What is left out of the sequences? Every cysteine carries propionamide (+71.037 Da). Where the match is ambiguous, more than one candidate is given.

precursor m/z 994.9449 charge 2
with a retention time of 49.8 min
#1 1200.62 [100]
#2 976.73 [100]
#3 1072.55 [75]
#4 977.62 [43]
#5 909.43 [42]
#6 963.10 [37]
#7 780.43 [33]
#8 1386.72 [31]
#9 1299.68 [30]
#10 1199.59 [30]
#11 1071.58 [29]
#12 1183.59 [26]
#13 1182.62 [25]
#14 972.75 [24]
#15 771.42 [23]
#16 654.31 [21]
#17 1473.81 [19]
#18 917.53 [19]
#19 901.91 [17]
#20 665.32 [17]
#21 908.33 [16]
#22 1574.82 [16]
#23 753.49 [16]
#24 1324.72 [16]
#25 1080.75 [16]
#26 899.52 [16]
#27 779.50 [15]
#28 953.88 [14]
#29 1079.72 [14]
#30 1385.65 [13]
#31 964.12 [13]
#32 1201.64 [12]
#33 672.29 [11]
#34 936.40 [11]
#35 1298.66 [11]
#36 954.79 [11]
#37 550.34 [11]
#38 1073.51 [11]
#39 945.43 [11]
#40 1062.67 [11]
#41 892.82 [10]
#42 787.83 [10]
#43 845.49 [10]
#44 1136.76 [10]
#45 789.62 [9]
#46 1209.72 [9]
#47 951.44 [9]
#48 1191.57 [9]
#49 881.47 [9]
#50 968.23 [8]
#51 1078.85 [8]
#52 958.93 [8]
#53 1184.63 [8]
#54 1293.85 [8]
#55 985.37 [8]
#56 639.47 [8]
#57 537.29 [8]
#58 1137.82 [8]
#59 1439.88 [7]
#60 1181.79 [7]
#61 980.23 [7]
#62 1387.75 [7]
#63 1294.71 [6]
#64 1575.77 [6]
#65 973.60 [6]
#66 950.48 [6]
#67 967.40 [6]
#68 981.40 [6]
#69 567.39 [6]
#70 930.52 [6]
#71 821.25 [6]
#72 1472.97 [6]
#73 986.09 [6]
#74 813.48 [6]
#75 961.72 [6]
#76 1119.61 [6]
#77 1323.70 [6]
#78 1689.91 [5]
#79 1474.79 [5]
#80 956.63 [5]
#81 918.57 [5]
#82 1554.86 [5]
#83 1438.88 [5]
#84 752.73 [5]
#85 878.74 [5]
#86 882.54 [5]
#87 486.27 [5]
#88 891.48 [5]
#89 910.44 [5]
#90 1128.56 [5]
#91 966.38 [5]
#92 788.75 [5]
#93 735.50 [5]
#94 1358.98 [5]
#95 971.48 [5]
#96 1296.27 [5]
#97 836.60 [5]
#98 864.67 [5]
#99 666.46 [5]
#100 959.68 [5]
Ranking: {"VSIDTSSVQYEN[+0.9840]DDLM[+15.9949]R": 0.98}
Modified residues: deamidation on N12 and oxidation on M16
Chemical formula: C81H129N21O35S
Calculated monoisotopic mass: 1987.8681 Da
Error: +3.6 ppm
Explained intensity: 47%
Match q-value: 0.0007
Protein match: Formate acetyltransferase (plfB, Q189V5)
Protein positions: 379-395
Organism: Clostridioides difficile
Measured neutral mass: 1987.875 Da
Assignments:
1200.62,y(9)
1072.55,y(8)
909.43,y(7)
780.43,y(6)
1386.72,y(11)
1299.68,y(10)
1183.59,y(9)-NH3
1182.62,y(9)-H2O
771.42,b(8)-H2O
1473.81,y(12)
917.53,b(9)
665.32,y(5)
1574.82,y(13)
1324.72,b(12)
1080.75,b(10)
899.52,b(9)-H2O
1201.64,y(9) 13C
550.34,y(4)
1073.51,y(8) 13C
1062.67,b(10)-H2O
845.49,y(14)++
789.62,b(8)
1209.72,b(11)
1184.63,y(9)-NH3 13C
1439.88,b(13)
1181.79,a(11)
1387.75,y(11) 13C
1575.77,y(13) 13C
986.09,prec-H2O++
1689.91,y(14)
1474.79,y(12) 13C
918.57,b(9) 13C
1554.86,b(14)
891.48,y(7)-H2O
910.44,y(7) 13C
666.46,y(5) 13C

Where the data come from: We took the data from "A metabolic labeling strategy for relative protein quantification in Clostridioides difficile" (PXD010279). The sample was prepared from Clostridioides difficile 630. Conditions of this sample: strain: 630Δerm; material: cells; extract: cytosolic protein fraction; medium: brain heart infusion (BHI) complex medium; time: late exponential phase; internal standard: 15N-labelled cells grown on 15N-CDCM. Enzyme: trypsin. Fragmentation was carried out by CID, with LTQ Orbitrap Velos as the instrument. Fragment tolerance: 0.5 m/z.